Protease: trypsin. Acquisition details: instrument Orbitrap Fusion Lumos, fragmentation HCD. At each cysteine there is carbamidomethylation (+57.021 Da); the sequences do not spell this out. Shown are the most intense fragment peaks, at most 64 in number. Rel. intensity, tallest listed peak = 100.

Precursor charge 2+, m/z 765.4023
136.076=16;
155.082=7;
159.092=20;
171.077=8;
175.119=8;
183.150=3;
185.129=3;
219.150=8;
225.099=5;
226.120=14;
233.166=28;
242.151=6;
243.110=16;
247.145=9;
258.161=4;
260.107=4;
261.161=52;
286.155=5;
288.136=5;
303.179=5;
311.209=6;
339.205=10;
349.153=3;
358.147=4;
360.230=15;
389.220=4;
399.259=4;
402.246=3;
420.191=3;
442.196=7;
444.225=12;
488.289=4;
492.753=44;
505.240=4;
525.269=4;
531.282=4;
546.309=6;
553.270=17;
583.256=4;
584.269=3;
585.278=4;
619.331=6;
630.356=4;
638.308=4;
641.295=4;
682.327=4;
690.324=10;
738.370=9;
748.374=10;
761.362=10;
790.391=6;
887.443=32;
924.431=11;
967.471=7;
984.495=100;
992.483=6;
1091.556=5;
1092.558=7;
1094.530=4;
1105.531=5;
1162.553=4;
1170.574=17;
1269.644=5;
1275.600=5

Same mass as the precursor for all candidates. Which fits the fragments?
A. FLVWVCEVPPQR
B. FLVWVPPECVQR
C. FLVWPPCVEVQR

FLVWPPCVEVQR, candidate C. In terms of matched b and y ions, the counts are 9 for A, 10 for B and 14 for C.

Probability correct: 0.99
Fragment annotation:
y1 175.119
y2 303.179
y3 402.246
y5 630.356
y6 790.391
y7 887.443
y7^2 444.225
y8 984.495
y8^2 492.753
y9 1170.574
y10 1269.644
b2 261.161
b3 360.230
b4 546.309
y2-17 286.155
y8-17 967.471
a2 233.166
int. CV 260.107
int. PPCVE 583.256
int. PPCVEV 682.327
imm. W 159.092